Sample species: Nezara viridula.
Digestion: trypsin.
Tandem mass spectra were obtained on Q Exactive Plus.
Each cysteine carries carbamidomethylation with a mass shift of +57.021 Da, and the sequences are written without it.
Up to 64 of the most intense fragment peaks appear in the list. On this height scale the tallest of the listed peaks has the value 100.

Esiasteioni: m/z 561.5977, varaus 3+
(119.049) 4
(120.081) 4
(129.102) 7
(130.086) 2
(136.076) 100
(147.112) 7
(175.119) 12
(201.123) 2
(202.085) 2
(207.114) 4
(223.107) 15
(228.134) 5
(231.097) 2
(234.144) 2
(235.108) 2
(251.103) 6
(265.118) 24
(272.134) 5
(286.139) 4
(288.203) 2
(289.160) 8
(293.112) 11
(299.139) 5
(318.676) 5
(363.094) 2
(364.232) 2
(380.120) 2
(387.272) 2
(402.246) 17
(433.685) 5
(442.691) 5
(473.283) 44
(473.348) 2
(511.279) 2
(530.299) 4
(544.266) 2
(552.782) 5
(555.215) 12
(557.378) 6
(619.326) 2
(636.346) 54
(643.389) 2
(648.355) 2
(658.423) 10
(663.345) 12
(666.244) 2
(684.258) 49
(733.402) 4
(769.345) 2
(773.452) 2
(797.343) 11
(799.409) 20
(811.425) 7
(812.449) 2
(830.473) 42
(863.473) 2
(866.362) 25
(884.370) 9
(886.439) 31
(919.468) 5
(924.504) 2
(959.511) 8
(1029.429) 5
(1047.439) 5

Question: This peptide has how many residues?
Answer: The peptide has 14 residues.

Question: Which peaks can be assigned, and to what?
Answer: 175.119 y1, 289.160 y2, 402.246 y3, 473.283 y4, 636.346 y5, 318.676 y5++, 799.409 y6, 886.439 y7, 555.215 b5, 684.258 b6, 797.343 b7, 884.370 b8, 442.691 b8++, 1047.439 b9, 272.134 y2-NH3, 619.326 y5-NH3, 666.244 b6-H2O, 866.362 b8-H2O, 433.685 b8-H2O++, 1029.429 b9-H2O, 769.345 a7, 201.123 internal IS, 207.114 internal YA-CO, 223.107 internal SY-CO, 228.134 internal IN, 235.108 internal YA, 251.103 internal SY, 136.076 immonium Y

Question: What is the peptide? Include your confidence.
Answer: {"HQSSDEISYYAINR": "99%"}

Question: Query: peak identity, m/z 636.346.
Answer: The annotation at m/z 636.346 is y5, which stands for the last 5 residues (YAINR), charge 1+.

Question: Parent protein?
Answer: Protein sly1 homolog (NEZAVI_LOCUS15870, A0A9P0HSJ0), residues 154 to 167.

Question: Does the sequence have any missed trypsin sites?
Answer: Missed sites: 0.